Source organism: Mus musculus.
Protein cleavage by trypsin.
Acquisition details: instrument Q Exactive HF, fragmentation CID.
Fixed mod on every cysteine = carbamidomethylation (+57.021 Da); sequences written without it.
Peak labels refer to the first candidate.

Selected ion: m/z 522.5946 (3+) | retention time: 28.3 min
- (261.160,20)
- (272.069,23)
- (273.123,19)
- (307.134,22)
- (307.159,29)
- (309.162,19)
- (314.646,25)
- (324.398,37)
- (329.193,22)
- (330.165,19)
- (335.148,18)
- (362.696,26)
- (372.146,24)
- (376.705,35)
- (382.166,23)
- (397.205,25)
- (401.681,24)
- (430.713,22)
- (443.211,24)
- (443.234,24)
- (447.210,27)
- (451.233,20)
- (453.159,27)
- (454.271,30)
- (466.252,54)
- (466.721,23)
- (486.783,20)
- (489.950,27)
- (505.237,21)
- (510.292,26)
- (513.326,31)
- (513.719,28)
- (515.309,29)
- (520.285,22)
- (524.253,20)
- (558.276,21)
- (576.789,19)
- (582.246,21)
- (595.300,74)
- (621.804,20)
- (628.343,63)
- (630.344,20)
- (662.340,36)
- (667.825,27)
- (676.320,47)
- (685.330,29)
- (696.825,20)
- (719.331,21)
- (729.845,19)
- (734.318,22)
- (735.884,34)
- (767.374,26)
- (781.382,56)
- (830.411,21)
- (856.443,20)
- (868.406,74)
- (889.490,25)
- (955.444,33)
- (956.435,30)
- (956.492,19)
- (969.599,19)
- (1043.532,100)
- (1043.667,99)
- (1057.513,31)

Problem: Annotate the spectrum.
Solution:
mz,ion
329.193,y3 +GPR
466.252,y4 +H
595.300,y5 +E
781.382,y6 +W
868.406,y7 +S
955.444,y8 +S
685.330,y12^2
397.205,b4
510.292,b5 +L
676.320,y12-18^2

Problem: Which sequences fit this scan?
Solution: {"PVEALTSSWEHGPR": "confident"}

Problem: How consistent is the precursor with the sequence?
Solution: With a calculated m/z of 522.5951, the error comes to -0.9 ppm.

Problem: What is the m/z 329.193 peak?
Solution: The ion y3 gives the peak at m/z 329.193; it corresponds to the last 3 residues (GPR), charge 1+.

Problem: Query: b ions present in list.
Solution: b4 and b5.